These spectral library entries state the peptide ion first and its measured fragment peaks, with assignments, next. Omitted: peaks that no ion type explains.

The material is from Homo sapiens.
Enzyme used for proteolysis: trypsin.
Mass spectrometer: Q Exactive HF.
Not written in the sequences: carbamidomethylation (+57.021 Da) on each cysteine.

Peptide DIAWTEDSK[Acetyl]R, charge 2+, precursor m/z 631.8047
[201.123,100] a2 / [777.375,96] y6 / [229.118,67] b2
[159.092,57] immonium W / [963.460,46] y7 / [432.255,34] y3
[676.329,30] y5 / [1034.493,25] y8 / [300.155,23] b3
[126.092,19] immonium K(ac)-NH3 / [547.282,18] y4 / [258.124,15] int. AW
[175.120,14] y1
Probability correct: 99%

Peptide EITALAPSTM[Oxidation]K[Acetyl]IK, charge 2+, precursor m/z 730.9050
[862.470,100] y7 / [798.471,72] y7-CH4SO / [397.208,51] b4-H2O
[933.504,45] y8 / [215.139,44] a2 / [326.170,34] b3-H2O
[869.507,32] y8-CH4SO / [415.218,27] b4 / [286.176,24] int. ITA
[243.133,19] b2 / [173.092,17] int. TA / [431.739,16] y7^2
[982.593,13] y9-CH4SO / [603.279,13] int. PSTM[Oxidation]K[Acetyl] / [344.180,12] b3
[1046.587,12] y9 / [716.364,11] int. PSTM[Oxidation]K[Acetyl]I / [268.165,9] int. ITA-H2O
[510.289,9] b5-H2O / [225.123,9] b2-H2O / [430.303,9] y3
[528.302,9] b5 / [357.212,8] int. TALA / [145.097,6] int. TA-CO
[369.215,6] int. LAPS / [1154.672,6] y11-CH4SO / [678.382,6] y5
[185.129,6] int. AL / [147.113,5] y1 / [1053.625,5] y10-CH4SO
[844.472,5] y7-H2O / [571.341,5] a6 / [126.091,5] immonium K(ac)-NH3
[500.305,5] a5 / [765.411,5] y6 / [581.327,5] b6-H2O
[157.133,5] int. AL-CO / [1218.668,5] y11 / [1117.640,4] y10
[102.056,4] a1 / [577.340,4] y4 / [129.102,3] y1-H2O
[399.259,3] int. ITAL / [614.385,3] y5-CH4SO / [701.420,3] y6-CH4SO
[599.336,3] b6 / [256.164,3] int. ALA / [467.248,3] y8^2
[458.257,3] y8-H2O^2 / [387.222,3] a4 / [423.225,2] y7-NH3^2
[130.086,2] y1-NH3
Probability correct: 99%